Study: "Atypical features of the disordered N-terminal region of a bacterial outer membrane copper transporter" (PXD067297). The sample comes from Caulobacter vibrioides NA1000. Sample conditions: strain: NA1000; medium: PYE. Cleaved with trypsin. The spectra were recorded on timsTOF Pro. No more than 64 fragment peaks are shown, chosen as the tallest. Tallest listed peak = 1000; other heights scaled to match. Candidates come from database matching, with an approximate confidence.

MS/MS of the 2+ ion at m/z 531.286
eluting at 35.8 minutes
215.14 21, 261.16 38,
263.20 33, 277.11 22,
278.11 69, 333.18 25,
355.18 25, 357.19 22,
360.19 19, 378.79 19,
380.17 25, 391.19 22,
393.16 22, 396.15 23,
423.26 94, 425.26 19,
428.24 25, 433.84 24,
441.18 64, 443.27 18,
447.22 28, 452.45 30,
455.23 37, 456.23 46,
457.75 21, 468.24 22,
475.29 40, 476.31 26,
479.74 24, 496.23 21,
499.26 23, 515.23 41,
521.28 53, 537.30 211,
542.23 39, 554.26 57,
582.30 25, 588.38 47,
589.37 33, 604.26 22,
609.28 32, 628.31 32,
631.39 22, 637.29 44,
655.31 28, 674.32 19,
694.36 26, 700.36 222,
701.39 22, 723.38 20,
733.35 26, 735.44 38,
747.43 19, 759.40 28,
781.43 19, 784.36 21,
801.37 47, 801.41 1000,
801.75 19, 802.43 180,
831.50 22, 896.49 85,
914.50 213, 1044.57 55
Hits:
1. FLTYNYLK, probability 0.99
Elemental formula: C53H76N10O13
Calculated mass: 1060.5593 Da
Bond coverage: 5 of 7
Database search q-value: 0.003
Protein: Beta-barrel porin type 2 (CCNA_00162, A0A0H3C3X1)
Residues: 390-397
Protein's organism: Caulobacter vibrioides
Termini: one end was not made by the enzyme
Order taken from the database: Y6-K8
Peak labels:
215.14 21 = internal LT, 261.16 38 = b2,
263.20 33 = ?, 277.11 22 = ?,
278.11 69 = internal YN, 333.18 25 = ?,
355.18 25 = ?, 357.19 22 = ?,
360.19 19 = ?, 378.79 19 = ?,
380.17 25 = ?, 391.19 22 = internal NYL,
393.16 22 = ?, 396.15 23 = ?,
423.26 94 = y3, 425.26 19 = ?,
428.24 25 = ?, 433.84 24 = ?,
441.18 64 = ?, 443.27 18 = ?,
447.22 28 = ?, 452.45 30 = ?,
455.23 37 = ?, 456.23 46 = ?,
457.75 21 = y7^2, 468.24 22 = ?,
475.29 40 = ?, 476.31 26 = ?,
479.74 24 = ?, 496.23 21 = ?,
499.26 23 = ?, 515.23 41 = ?,
521.28 53 = ?, 537.30 211 = y4,
542.23 39 = ?, 554.26 57 = internal YNYL,
582.30 25 = ?, 588.38 47 = ?,
589.37 33 = ?, 604.26 22 = ?,
609.28 32 = ?, 628.31 32 = ?,
631.39 22 = ?, 637.29 44 = ?,
655.31 28 = ?, 674.32 19 = ?,
694.36 26 = ?, 700.36 222 = y5,
701.39 22 = ?, 723.38 20 = ?,
733.35 26 = ?, 735.44 38 = ?,
747.43 19 = ?, 759.40 28 = ?,
781.43 19 = ?, 784.36 21 = b6-H2O,
801.37 47 = ?, 801.41 1000 = y6,
801.75 19 = ?, 802.43 180 = ?,
831.50 22 = ?, 896.49 85 = y7-H2O,
914.50 213 = y7, 1044.57 55 = ?